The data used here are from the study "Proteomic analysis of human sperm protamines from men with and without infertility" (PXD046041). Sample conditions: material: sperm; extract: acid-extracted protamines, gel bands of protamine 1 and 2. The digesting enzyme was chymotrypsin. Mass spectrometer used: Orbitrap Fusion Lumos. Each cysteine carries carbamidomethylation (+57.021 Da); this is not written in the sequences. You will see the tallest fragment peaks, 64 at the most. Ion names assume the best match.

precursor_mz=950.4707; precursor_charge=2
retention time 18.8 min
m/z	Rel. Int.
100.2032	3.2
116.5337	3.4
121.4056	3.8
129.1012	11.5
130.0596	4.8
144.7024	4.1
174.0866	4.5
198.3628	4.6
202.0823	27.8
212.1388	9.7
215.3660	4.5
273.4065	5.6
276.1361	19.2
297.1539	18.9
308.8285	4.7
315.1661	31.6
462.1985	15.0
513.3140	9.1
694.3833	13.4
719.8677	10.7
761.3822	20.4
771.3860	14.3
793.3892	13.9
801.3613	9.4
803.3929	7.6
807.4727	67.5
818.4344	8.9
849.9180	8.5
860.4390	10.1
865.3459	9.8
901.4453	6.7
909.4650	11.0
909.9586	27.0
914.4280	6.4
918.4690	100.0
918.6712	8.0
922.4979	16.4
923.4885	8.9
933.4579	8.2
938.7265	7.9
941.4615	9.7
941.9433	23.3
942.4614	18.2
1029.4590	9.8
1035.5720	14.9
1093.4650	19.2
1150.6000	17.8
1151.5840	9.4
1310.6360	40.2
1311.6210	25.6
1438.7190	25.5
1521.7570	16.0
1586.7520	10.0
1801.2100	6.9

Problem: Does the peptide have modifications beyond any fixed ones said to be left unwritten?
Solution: Yes, list oxidation on M4.

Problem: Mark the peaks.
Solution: 918.4690 prec-CH4SO++ | 807.4727 y6 | 1310.6360 y10 | 315.1661 b3 | 202.0823 b2 | 1438.7190 y11 | 941.9433 prec-NH3++ | 761.3822 y12-CH4SO++ | 276.1361 int. M[+15.9949]K | 1093.4650 b9 | 297.1539 b3-H2O | 1150.6000 y9 | 922.4979 y7 | 1521.7570 y12-CH4SO | 462.1985 b4 | 1035.5720 y8 | 793.3892 y12++ | 694.3833 y5 | 719.8677 y11++ | 1029.4590 b9-CH4SO | 865.3459 b7 | 941.4615 prec-H2O++ | 513.3140 int. DIRK | 849.9180 y13++ | 803.3929 b13++ | 174.0866 a2

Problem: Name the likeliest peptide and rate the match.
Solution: {"NSIM[+15.9949]KCDIDIRKDLY": "99%"}

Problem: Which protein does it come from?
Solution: Actin, alpha skeletal muscle (ACTA1, P68133), residues 282 to 296; it is shared, with other genes numbering 3.

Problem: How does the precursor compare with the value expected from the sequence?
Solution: From the calculated m/z, 950.4688, an error of +2.0 ppm follows.